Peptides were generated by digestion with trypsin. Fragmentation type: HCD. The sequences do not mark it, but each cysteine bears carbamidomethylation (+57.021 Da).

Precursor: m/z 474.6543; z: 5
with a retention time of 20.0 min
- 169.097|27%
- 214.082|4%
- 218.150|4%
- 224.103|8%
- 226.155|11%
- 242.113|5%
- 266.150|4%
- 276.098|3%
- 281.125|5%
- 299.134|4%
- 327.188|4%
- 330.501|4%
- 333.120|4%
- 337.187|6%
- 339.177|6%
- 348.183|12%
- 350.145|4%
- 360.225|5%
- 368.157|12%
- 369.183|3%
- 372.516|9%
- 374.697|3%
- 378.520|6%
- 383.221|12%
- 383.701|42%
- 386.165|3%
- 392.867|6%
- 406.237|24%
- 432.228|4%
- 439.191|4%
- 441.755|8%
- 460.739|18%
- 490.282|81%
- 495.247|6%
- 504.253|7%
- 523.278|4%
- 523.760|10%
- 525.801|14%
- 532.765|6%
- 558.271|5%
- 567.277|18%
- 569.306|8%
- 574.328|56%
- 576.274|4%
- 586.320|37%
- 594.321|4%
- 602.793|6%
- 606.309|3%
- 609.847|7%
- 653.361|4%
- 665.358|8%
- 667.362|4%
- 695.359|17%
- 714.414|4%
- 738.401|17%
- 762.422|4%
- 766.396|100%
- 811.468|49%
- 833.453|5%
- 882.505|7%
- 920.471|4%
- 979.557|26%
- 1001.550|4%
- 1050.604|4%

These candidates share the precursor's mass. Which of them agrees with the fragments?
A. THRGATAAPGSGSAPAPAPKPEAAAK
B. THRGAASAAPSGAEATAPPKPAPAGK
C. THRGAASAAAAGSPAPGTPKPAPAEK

Best fit: A

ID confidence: 99%
Fragment assignments: 169.097 -> internal AP; 218.150 -> y2; 224.103 -> internal PGS-H2O; 226.155 -> internal PK; 242.113 -> internal PGS; 266.150 -> internal PAP; 299.134 -> internal PGSG; 327.188 -> y10(3+); 337.187 -> internal APAP; 339.177 -> b7-H2O(2+); 348.183 -> b7(2+); 360.225 -> y4; 374.697 -> b8-H2O(2+); 383.221 -> y12(3+); 383.701 -> b8(2+); 386.165 -> internal PGSGS; 406.237 -> y8(2+); 432.228 -> b9(2+); 441.755 -> y9(2+); 460.739 -> b10(2+); 490.282 -> y10(2+); 495.247 -> b11-H2O(2+); 504.253 -> b11(2+); 523.278 -> b5; 523.760 -> b12-H2O(2+); 525.801 -> y11(2+); 532.765 -> b12(2+); 567.277 -> b13-H2O(2+); 574.328 -> y12(2+); 586.320 -> y6; 594.321 -> internal PKPEAA; 602.793 -> b14-H2O(2+); 606.309 -> b6-H2O; 609.847 -> y13(2+); 653.361 -> y14(2+); 667.362 -> a7; 695.359 -> b7; 714.414 -> y7; 738.401 -> a8; 766.396 -> b8; 811.468 -> y8; 882.505 -> y9; 920.471 -> b10; 979.557 -> y10; 1050.604 -> y11